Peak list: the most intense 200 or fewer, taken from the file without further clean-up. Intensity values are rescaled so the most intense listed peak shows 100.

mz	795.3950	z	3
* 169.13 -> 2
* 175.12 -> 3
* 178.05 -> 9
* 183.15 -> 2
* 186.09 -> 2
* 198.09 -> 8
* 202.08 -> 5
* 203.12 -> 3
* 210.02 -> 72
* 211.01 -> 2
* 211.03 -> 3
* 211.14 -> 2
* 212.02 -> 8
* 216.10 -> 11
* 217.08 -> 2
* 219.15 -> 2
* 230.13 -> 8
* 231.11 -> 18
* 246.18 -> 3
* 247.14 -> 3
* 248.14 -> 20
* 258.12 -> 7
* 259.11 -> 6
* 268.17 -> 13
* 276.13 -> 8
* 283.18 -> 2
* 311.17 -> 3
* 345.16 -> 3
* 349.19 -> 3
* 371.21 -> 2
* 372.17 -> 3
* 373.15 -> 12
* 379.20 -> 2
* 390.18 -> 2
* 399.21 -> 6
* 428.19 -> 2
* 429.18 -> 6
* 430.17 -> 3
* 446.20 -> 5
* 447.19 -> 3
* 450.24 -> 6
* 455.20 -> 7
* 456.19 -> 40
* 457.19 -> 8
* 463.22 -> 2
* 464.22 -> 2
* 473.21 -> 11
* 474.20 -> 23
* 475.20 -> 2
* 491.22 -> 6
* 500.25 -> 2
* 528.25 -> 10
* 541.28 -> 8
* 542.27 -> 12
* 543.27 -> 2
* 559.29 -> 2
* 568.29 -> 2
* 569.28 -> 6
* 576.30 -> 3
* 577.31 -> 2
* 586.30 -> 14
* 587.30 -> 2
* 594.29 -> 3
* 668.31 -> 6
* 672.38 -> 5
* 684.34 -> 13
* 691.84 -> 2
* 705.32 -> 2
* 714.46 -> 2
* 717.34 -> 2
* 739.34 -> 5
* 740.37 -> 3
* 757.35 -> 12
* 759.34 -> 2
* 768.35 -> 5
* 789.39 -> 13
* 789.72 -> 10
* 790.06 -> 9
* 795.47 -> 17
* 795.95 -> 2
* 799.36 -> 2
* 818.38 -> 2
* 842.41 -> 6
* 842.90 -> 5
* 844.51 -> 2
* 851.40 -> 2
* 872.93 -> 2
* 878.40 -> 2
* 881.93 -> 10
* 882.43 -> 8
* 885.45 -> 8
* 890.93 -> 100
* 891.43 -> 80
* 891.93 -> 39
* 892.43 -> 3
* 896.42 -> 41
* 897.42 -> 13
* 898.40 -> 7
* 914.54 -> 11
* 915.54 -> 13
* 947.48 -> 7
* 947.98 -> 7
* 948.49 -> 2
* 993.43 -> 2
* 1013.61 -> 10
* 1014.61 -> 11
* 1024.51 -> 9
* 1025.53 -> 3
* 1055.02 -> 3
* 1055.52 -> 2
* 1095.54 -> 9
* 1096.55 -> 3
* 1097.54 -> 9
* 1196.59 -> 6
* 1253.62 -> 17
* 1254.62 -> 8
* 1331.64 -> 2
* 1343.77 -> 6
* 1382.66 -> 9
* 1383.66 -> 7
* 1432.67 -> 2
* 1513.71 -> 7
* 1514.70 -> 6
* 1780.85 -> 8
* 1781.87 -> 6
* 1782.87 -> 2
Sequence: QFNTIPGLMEGTAKPDYATCVK, confident
PTMs: none; Chemical formula: C105H166N26O33S2; Calculated monoisotopic mass: 2383.1552 Da; Precursor error: +3.3 ppm; Matched intensity: 60%; Cleavages seen: 17 of 21; Neutral mass: 2383.163 Da
Peak labels: 183.15 [internal-IP-CO]; 198.09 [internal-NT-H2O]; 211.14 [internal-IP]; 216.10 [internal-NT]; 246.18 [y(2)]; 248.14 [a(2)]; 258.12 [b(2)-H2O]; 259.11 [b(2)-NH3]; 268.17 [internal-IPG]; 276.13 [b(2)]; 349.19 [y(3)]; 372.17 [b(3)-H2O]; 373.15 [b(3)-NH3]; 390.18 [b(3)]; 399.21 [internal-PGLM]; 450.24 [y(4)]; 473.21 [b(4)-H2O]; 474.20 [b(4)-NH3]; 475.20 [b(4)-NH3 13C]; 491.22 [b(4)]; 528.25 [internal-PGLME]; 586.30 [b(5)-H2O]; 587.30 [b(5)-H2O 13C]; 684.34 [y(6)]; 691.84 [y(13)²⁺]; 740.37 [b(7)-H2O]; 757.35 [y(14)²⁺]; 789.39 [p-H2O³⁺]; 789.72 [p-NH3³⁺]; 790.06 [p-NH3³⁺ 13C]; 799.36 [y(7)]; 842.41 [y(16)²⁺]; 878.40 [y(8)-H2O]; 881.93 [y(17)-H2O²⁺]; 890.93 [y(17)²⁺]; 891.43 [y(17)²⁺ 13C]; 891.93 [y(17)²⁺ 13C2]; 892.43 [y(17)²⁺ 13C3]; 896.42 [y(8)]; 897.42 [y(8) 13C]; 947.48 [y(18)²⁺]; 947.98 [y(18)²⁺ 13C]; 948.49 [y(18)²⁺ 13C2]; 1024.51 [y(9)]; 1055.02 [y(20)²⁺]; 1055.52 [y(20)²⁺ 13C]; 1095.54 [y(10)]; 1096.55 [y(10) 13C]; 1196.59 [y(11)]; 1253.62 [y(12)]; 1254.62 [y(12) 13C]; 1382.66 [y(13)]; 1383.66 [y(13) 13C]; 1513.71 [y(14)]; 1780.85 [y(17)]; 1781.87 [y(17) 13C]; 1782.87 [y(17) 13C2]

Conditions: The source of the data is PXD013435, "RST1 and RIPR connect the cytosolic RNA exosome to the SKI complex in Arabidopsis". The sample was taken from Arabidopsis thaliana. Conditions of this sample: strain: Col-0; material: flower buds. The proteins were cleaved with trypsin. Which instrument? Q Exactive.